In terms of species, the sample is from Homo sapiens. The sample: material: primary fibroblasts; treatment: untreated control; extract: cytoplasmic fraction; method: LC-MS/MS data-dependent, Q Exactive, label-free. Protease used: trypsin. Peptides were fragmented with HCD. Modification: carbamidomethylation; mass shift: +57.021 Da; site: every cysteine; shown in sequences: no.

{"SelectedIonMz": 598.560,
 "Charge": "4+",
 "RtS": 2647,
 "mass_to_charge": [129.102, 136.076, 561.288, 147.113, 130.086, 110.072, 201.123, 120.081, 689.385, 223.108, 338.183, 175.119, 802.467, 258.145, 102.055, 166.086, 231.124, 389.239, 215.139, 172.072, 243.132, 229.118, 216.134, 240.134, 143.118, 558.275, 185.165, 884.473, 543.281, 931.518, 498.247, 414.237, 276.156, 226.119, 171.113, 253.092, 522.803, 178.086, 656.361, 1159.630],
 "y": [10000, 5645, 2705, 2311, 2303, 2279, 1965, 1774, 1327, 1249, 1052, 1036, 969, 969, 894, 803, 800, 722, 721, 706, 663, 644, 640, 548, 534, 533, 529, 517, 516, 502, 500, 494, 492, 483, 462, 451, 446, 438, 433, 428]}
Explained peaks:
- y1 +K, 147.11
- y2 +E, 276.16
- y3 +I, 389.24
- y5 +GD, 561.29
- y6 +K, 689.39
- y7 +L, 802.47
- y8 +E, 931.52
- y9^2 +L, 522.80
- y10 +D, 1159.63
- y1-H2O, 129.10
- y1-NH3, 130.09
- y2-H2O, 258.15
- y5-H2O, 543.28
- b4-H2O, 498.25
- a2, 223.11
- internal LD-CO, 201.12
- internal LE-CO, 215.14
- internal SK, 216.13
- internal LD, 229.12
- internal LE, 243.13
- internal HD, 253.09
- internal LKGD, 414.24
- E immonium, 102.06
- H immonium, 110.07
- Y immonium, 136.08
Suggested sequence: YSKHDM(ox)NKVLDLELKGDIEK [fairly high, 90%]
Formula: C104H171N27O35S | Theoretical neutral mass: 2390.2152 Da | Share of listed intensity explained: 79% | Bond coverage: 9 of 19 | From protein: Annexin A1 (ANXA1, P04083) | Species: Homo sapiens | Measured neutral mass: 2390.211 Da | Stretches of unproven order: Y1-L10, G16-D17